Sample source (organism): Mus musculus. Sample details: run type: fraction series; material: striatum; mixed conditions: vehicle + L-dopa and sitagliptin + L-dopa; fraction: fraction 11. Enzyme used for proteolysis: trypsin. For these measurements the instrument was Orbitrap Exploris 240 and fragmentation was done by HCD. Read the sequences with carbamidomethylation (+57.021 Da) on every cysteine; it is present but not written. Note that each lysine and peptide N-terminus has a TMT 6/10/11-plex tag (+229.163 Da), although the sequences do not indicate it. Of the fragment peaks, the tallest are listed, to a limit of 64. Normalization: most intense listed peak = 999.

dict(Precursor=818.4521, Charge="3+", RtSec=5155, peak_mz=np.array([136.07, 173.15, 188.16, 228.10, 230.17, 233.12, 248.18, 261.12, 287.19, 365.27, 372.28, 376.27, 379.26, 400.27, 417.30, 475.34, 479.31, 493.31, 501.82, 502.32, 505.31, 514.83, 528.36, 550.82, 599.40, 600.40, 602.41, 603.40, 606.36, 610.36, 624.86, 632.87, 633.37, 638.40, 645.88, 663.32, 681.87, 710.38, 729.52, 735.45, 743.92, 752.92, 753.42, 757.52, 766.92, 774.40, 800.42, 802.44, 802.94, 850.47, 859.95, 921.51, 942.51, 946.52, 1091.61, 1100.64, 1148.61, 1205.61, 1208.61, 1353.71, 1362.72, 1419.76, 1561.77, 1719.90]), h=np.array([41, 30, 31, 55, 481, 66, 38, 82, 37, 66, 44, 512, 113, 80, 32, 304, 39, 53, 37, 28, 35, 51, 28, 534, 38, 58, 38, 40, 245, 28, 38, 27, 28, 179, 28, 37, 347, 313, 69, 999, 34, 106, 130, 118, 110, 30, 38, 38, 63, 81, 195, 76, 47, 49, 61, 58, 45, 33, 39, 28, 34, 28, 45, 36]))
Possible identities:
- GLKPMDFN(deam)GLADPYVK (good)
Modified residues: deamidation on N8; Error: -12.2 ppm; Intensity explained: 75%; Bond coverage: 13 of 15; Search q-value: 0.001; Protein: Double C2-like domain-containing protein alpha (Doc2a, Q7TNF0); Taxon: Mus musculus; Measured neutral mass: 2452.334 Da; Order taken from the database: P4-M5, F7-N8
Peak labels:
ion	m/z
imm. Y	136.07
tag ion	230.17
internal PY-CO	233.12
internal PY	261.12
b1	287.19
a2	372.28
y1	376.27
b3^2	379.26
b2	400.27
y2	475.34
b5^2	493.31
b6^2	550.82
y3	638.40
b8^2	681.87
b9^2	710.38
a3	729.52
y4	735.45
b3	757.52
b10^2	766.92
b11^2	802.44
b11^2 iso1	802.94
y5	850.47
b12^2	859.95
y6	921.51
y8	1091.61
b6	1100.64
y10	1353.71
b8	1362.72
b9	1419.76